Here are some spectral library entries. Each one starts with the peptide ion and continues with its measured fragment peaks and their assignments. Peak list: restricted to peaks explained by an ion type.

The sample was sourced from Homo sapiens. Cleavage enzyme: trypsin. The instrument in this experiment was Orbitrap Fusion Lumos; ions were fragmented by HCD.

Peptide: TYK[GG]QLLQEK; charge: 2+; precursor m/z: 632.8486
<peaks>
129.102 | 64 (y1-H2O)
147.113 | 29 (y1)
237.124 | 100 (a2)
507.250 | 38 (b3)
517.298 | 41 (y4)
630.386 | 51 (y5)
758.440 | 51 (y6)
1000.580 | 76 (y7)
</peaks>
Match confidence: 0.99

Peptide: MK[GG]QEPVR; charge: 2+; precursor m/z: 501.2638
<peaks>
175.118 | 13 (y1)
371.241 | 24 (y3)
374.188 | 17 (b2)
435.744 | 15 (y6(2+))
628.342 | 100 (y5)
870.473 | 26 (y6)
</peaks>
Match confidence: 0.98